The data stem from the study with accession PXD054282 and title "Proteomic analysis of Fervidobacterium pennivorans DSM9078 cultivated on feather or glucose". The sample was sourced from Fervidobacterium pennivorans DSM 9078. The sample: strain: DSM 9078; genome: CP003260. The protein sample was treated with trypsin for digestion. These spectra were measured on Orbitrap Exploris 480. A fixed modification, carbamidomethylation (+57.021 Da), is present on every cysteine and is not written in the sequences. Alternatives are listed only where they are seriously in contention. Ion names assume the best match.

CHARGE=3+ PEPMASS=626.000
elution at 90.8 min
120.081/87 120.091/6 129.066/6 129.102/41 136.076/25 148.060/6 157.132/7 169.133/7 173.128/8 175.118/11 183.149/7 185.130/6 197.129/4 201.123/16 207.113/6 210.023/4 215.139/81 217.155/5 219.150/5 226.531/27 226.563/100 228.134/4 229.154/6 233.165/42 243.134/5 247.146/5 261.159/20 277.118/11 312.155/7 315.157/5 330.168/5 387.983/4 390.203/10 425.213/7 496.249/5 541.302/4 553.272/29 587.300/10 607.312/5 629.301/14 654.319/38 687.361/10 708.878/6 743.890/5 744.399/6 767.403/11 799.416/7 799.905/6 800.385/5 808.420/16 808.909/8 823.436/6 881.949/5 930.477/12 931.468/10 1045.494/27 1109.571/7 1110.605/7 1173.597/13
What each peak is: imm. F = 120.081, LT internal = 215.139, a2 = 233.165, y6 = 654.319, y5 = 553.272, y9 = 1045.494, imm. Y = 136.076, b2 = 261.159, LS internal = 201.123, y14++ = 808.420, y10 = 1173.597, y8 = 930.477, FE internal = 277.118, y7 = 767.403, y1 = 175.118, b3 = 390.203, y12++ = 687.361, y10++ = 587.300, LS-CO internal = 173.128, ELS-H2O internal = 312.155, y3 = 425.213, b14-NH3++ = 799.416, b9 = 1109.571, GA internal = 129.066, y14-NH3++ = 799.905, EL internal = 243.134, ELS internal = 330.168, y4 = 496.249, y15++ = 881.949, y13++ = 743.890, LT-H2O internal = 197.129
Shortlist:
- LFELSIKDYLTGAYSR | 0.99
Matched intensity: 63%
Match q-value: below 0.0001
Source protein: Diguanylate cyclase (GGDEF) domain-containing protein (Ferpe_1355, H9UD39)